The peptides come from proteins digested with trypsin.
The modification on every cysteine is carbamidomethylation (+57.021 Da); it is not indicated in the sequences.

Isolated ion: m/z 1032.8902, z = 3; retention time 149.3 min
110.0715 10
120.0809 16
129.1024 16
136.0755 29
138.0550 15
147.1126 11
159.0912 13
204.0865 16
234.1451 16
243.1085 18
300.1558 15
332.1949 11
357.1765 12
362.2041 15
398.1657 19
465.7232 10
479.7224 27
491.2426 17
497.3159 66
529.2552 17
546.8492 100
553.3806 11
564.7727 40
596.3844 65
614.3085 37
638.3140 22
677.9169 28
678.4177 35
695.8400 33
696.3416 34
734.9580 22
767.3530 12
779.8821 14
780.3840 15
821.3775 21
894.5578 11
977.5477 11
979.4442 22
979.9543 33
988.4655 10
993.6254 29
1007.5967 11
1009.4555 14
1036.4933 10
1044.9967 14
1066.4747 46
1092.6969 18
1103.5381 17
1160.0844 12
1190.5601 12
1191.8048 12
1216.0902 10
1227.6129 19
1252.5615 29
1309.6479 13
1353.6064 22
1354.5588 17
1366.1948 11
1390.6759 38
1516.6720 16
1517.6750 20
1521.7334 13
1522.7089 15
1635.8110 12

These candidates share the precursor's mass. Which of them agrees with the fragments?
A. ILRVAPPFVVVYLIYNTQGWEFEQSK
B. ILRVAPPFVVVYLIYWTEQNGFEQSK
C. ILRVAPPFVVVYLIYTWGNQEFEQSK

Pick C, ILRVAPPFVVVYLIYTWGNQEFEQSK.

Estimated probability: 0.99
Peak identities: immonium F (120.0809), y1-H2O (129.1024), immonium Y (136.0755), y1 (147.1126), immonium W (159.0912), y2 (234.1451), internal-NQ (243.1085), y3 (362.2041), y4 (491.2426), b9²⁺ (497.3159), b10²⁺ (546.8492), b5 (553.3806), b11²⁺ (596.3844), y5 (638.3140), b12²⁺ (677.9169), b12²⁺ isotope (678.4177), y6 (767.3530), b8 (894.5578), b9 (993.6254), y8 (1009.4555), y9 (1066.4747), b10 (1092.6969), y10 (1252.5615), y11 (1353.6064), y12 (1516.6720), y12 isotope (1517.6750)